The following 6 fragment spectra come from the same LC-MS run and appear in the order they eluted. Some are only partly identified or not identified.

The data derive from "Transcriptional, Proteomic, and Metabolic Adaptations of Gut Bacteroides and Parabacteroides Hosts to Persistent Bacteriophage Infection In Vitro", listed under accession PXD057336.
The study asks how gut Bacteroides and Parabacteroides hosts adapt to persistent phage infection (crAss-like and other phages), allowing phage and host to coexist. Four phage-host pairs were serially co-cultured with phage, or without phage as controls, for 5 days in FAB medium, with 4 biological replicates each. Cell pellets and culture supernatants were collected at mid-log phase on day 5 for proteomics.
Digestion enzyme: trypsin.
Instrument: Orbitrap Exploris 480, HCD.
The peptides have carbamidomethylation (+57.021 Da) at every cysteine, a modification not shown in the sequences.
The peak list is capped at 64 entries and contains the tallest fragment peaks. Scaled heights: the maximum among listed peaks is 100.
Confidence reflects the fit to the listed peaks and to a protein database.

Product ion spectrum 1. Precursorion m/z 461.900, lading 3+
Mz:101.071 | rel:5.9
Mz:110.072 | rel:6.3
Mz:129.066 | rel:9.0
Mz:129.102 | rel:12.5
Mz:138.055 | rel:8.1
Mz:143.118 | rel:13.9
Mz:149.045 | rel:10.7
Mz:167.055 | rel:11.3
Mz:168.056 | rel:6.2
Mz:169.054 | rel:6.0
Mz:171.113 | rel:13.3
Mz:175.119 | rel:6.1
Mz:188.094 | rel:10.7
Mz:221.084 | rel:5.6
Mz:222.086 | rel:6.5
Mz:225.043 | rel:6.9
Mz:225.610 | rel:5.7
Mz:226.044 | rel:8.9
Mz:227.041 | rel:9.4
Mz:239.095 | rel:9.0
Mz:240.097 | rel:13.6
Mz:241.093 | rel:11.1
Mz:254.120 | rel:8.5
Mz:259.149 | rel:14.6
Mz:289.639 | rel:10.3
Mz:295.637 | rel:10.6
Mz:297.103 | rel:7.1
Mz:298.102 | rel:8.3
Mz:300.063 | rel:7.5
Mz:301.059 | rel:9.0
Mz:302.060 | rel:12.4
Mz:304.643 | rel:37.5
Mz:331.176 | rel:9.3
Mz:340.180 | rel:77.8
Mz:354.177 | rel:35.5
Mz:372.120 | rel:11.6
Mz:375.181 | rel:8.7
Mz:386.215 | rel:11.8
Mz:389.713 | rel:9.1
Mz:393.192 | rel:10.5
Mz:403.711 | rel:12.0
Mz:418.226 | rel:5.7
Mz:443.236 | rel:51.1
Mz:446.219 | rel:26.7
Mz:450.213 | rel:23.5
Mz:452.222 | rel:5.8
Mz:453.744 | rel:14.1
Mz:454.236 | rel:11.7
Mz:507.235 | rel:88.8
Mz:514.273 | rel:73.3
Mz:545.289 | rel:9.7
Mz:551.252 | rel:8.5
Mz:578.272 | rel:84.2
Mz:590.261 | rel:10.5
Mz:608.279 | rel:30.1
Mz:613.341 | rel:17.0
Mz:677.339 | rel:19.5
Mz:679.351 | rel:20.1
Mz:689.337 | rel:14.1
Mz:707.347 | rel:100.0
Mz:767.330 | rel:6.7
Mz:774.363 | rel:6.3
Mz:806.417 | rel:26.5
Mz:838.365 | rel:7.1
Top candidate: PASHGTGVVAGGAM(+15.99)R, probability 0.99
Mods: oxidation on M14
Chemical formula: C56H94N20O19S
Calculated monoisotopic mass: 1382.6725 Da
Peaks accounted for: 101.071 -> internal AG-CO; 110.072 -> H immonium; 129.066 -> internal AG; 143.118 -> internal VA-CO; 171.113 -> internal VA; 175.119 -> y(1)+; 188.094 -> b(4)-H2O++; 225.610 -> b(5)++; 254.120 -> y(5)++; 289.639 -> y(6)++; 295.637 -> b(7)-H2O++; 304.643 -> b(7)++; 354.177 -> b(8)++; 375.181 -> b(4)-H2O+; 386.215 -> y(4)-CH4SO+; 393.192 -> b(4)+; 403.711 -> b(9)++; 443.236 -> y(5)-CH4SO+; 450.213 -> b(5)+; 507.235 -> y(5)+; 514.273 -> y(6)-CH4SO+; 551.252 -> b(6)+; 578.272 -> y(6)+; 590.261 -> b(7)-H2O+; 608.279 -> b(7)+; 613.341 -> y(7)-CH4SO+; 677.339 -> y(7)+; 679.351 -> a(8)+; 689.337 -> b(8)-H2O+; 707.347 -> b(8)+; 806.417 -> b(9)+

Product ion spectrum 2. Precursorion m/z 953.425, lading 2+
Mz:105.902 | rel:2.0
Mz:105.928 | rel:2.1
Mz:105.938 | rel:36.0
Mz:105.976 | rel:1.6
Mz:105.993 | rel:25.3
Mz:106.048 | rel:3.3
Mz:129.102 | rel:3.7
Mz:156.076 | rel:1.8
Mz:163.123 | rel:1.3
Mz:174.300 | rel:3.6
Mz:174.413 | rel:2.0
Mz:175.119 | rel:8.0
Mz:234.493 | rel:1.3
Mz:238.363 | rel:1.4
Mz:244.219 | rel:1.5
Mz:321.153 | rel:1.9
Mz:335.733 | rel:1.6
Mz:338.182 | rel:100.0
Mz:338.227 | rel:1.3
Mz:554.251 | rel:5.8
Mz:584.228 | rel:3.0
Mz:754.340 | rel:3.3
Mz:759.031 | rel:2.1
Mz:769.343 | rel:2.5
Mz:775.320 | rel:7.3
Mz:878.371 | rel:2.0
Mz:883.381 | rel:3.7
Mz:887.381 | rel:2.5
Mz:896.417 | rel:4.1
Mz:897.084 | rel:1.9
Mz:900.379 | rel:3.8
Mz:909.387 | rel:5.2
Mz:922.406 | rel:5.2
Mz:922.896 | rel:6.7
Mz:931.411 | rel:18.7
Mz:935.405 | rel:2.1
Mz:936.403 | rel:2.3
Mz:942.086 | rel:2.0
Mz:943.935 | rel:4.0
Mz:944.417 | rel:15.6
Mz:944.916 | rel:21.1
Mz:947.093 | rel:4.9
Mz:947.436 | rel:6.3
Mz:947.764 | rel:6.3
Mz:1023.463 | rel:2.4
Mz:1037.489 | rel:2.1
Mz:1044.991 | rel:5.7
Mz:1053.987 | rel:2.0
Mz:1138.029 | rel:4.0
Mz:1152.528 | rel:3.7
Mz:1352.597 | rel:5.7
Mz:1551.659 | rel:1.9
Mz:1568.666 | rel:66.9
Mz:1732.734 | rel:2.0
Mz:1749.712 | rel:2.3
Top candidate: VKETTGQQEEAETDYR and a sodium ion in place of a proton (+21.982 Da), position not fixed by the fragments, probability 0.35 or other, probability 0.65
Peaks accounted for: 175.119 -> y(1)+; 321.153 -> y(2)-NH3+; 338.182 -> y(2)+; 554.251 -> y(4)+; 754.340 -> y(6)+; 883.381 -> y(7)+; 944.417 -> precursor-H2O++; 944.916 -> precursor-NH3++; 1023.463 -> b(9)+; 1152.528 -> b(10)+; 1352.597 -> b(12)+; 1551.659 -> b(14)-NH3+; 1568.666 -> b(14)+

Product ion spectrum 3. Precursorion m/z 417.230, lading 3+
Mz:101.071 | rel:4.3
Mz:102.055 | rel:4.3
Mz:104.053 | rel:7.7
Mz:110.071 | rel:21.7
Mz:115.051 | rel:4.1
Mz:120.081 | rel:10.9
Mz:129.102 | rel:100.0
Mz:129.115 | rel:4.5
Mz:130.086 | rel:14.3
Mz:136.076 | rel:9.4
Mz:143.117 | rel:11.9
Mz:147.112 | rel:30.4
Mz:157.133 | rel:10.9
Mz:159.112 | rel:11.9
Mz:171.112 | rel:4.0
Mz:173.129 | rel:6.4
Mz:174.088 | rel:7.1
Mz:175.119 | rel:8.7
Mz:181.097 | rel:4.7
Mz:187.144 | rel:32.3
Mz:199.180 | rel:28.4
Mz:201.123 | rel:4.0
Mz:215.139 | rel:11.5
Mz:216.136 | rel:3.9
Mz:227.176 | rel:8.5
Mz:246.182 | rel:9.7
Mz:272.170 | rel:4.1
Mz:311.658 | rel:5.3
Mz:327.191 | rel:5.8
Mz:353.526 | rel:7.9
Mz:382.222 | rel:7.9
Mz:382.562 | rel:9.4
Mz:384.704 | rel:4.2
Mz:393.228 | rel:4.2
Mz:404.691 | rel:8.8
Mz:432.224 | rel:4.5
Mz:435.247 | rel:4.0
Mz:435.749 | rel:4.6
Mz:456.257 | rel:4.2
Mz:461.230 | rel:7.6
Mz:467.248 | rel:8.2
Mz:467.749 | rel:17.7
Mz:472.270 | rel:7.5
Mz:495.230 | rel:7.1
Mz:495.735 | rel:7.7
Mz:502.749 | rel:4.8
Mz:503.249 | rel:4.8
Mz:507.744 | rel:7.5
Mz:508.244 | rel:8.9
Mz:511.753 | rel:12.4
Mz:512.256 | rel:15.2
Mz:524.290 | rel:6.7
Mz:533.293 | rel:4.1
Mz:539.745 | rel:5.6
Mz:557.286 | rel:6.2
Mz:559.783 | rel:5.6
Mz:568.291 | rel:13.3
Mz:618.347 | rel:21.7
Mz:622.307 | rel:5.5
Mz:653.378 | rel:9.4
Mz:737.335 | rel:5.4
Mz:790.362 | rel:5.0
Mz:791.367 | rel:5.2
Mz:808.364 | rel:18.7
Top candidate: LLTIADHNSHK as its M+1 isotope, probability 0.99
Mods: none
Chemical formula: C54H89N17O17
Calculated monoisotopic mass: 1247.6622 Da
Peaks accounted for: 110.071 -> H immonium; 129.102 -> y(1)-H2O+; 130.086 -> y(1)-NH3+; 147.112 -> y(1)+; 199.180 -> a(2)+; 227.176 -> b(2)+; 311.658 -> y(5)++; 404.691 -> y(7)++; 461.230 -> y(8)++; 502.749 -> y(9)-H2O++; 503.249 -> y(9)-NH3++; 511.753 -> y(9)++; 512.256 -> y(9)++ iso1; 559.783 -> y(10)-NH3++; 568.291 -> y(10)++; 622.307 -> y(5)+; 737.335 -> y(6)+; 790.362 -> y(7)-H2O+; 791.367 -> y(7)-H2O+ iso1; 808.364 -> y(7)+

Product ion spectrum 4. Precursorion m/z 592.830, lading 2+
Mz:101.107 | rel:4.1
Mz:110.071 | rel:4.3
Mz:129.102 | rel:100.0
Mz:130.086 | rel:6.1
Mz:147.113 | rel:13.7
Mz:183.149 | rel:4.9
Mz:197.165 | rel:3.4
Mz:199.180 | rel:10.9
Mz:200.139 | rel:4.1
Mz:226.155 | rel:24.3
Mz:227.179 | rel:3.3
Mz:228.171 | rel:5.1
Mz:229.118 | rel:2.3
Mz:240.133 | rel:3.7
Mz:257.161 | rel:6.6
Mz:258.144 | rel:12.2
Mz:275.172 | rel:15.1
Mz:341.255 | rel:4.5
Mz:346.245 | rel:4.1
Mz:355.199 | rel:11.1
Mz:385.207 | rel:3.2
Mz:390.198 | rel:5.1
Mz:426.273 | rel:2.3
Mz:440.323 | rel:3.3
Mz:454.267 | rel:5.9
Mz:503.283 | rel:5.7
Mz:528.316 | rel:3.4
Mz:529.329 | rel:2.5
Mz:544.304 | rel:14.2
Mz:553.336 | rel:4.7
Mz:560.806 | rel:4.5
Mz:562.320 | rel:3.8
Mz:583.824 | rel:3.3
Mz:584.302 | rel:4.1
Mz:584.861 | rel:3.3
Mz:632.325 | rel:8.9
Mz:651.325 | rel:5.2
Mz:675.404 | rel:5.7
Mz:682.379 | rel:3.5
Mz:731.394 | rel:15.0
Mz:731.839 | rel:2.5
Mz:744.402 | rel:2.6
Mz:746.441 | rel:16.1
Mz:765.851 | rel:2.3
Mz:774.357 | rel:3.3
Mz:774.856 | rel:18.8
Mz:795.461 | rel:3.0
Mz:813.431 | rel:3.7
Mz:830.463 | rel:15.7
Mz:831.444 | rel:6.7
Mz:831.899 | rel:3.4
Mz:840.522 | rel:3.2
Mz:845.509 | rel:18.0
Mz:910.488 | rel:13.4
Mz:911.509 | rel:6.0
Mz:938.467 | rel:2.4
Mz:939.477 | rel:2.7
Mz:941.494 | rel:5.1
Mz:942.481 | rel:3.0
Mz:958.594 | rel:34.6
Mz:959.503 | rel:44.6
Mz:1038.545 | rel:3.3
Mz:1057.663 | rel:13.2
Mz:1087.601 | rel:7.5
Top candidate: PKEVVELDQK, probability 0.99
Mods: none
Chemical formula: C52H89N13O18
Calculated monoisotopic mass: 1183.6449 Da
Peaks accounted for: 101.107 -> K immonium; 129.102 -> y(1)-H2O+; 130.086 -> y(1)-NH3+; 147.113 -> y(1)+; 226.155 -> b(2)+; 229.118 -> internal EV; 257.161 -> y(2)-H2O+; 258.144 -> y(2)-NH3+; 275.172 -> y(2)+; 355.199 -> b(3)+; 390.198 -> y(3)+; 426.273 -> a(4)+; 454.267 -> b(4)+; 503.283 -> y(4)+; 544.304 -> y(9)++; 553.336 -> b(5)+; 583.824 -> precursor-H2O++; 632.325 -> y(5)+; 682.379 -> b(6)+; 731.394 -> y(6)+; 795.461 -> b(7)+; 813.431 -> y(7)-NH3+; 830.463 -> y(7)+; 910.488 -> b(8)+; 941.494 -> y(8)-H2O+; 942.481 -> y(8)-NH3+; 959.503 -> y(8)+; 1038.545 -> b(9)+; 1087.601 -> y(9)+

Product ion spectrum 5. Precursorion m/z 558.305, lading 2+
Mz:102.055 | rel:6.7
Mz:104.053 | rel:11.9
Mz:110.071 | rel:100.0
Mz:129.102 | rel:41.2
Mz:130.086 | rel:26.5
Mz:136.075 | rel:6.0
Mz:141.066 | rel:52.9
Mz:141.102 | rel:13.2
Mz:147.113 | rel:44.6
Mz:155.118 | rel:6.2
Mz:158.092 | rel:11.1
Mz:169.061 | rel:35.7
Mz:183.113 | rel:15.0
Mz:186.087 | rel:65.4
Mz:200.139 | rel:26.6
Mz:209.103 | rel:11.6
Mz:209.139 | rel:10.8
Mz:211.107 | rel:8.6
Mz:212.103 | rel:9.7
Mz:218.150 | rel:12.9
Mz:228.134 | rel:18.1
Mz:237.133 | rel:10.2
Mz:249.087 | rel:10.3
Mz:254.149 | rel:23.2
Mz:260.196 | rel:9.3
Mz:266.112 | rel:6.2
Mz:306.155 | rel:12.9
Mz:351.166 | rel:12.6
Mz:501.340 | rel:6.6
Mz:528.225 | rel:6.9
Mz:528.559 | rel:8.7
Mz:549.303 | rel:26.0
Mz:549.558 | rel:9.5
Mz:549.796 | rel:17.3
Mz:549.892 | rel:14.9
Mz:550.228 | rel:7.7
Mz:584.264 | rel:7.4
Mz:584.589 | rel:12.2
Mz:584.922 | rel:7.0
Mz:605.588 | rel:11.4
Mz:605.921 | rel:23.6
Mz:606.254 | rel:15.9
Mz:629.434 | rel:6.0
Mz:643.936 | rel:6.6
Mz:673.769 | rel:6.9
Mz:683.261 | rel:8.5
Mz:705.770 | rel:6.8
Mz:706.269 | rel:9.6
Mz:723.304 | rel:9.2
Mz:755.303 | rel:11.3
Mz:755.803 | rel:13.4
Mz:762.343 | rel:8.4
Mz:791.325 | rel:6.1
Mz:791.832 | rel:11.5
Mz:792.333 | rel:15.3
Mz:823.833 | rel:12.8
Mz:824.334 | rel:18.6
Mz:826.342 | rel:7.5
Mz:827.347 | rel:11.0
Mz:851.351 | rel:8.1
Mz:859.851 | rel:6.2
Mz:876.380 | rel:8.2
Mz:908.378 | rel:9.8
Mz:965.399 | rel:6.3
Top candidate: ENNEKLQIK, probability 0.70 or other, probability 0.30
Peaks accounted for: 102.055 -> a(1)+; 129.102 -> y(1)-H2O+; 130.086 -> y(1)-NH3+; 147.113 -> y(1)+; 260.196 -> y(2)+; 501.340 -> y(4)+; 549.303 -> precursor-H2O++; 549.796 -> precursor-NH3++; 629.434 -> y(5)+

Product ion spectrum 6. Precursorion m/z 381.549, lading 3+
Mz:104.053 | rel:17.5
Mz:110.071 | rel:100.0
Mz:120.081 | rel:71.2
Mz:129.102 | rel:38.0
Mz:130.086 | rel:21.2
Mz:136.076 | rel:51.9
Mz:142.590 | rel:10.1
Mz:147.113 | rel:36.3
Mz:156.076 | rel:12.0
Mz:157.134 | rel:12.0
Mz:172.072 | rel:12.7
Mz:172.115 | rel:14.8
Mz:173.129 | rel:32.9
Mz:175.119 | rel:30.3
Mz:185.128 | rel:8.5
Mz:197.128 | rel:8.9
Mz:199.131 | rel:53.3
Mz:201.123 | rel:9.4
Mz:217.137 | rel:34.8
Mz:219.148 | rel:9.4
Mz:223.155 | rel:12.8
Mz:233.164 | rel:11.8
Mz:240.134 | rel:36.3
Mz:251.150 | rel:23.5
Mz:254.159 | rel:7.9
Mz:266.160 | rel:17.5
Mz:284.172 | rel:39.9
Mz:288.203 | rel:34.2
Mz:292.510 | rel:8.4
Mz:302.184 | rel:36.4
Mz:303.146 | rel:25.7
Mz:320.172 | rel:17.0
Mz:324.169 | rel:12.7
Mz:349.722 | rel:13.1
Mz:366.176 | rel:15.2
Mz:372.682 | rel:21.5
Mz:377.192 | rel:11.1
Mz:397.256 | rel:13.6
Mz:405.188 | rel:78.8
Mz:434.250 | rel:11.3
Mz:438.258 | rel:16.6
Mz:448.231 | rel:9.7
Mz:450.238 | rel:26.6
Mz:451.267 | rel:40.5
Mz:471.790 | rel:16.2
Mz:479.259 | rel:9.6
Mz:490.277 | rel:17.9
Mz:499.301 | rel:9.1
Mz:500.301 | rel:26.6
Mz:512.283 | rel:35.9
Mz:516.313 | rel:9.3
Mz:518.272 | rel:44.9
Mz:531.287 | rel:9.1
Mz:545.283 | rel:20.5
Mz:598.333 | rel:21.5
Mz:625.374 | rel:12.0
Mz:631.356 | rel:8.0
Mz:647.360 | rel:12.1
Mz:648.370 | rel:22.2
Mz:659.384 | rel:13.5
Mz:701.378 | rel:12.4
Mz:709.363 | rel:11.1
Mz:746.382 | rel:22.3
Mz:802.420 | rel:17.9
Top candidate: N(-17.03)GIHIIDLHK, probability 0.65 or other, probability 0.35
Peaks accounted for: 110.071 -> H immonium; 129.102 -> y(1)-H2O+; 130.086 -> y(1)-NH3+; 142.590 -> y(2)++; 147.113 -> y(1)+; 199.131 -> y(3)++; 240.134 -> a(3)+; 266.160 -> y(2)-H2O+; 284.172 -> y(2)+; 292.510 -> y(7)+++; 366.176 -> internal DLH; 377.192 -> a(4)+; 397.256 -> y(3)+; 405.188 -> b(4)+; 438.258 -> y(7)++; 479.259 -> internal HIID; 490.277 -> a(5)+; 512.283 -> y(4)+; 518.272 -> b(5)+; 631.356 -> b(6)+; 746.382 -> b(7)+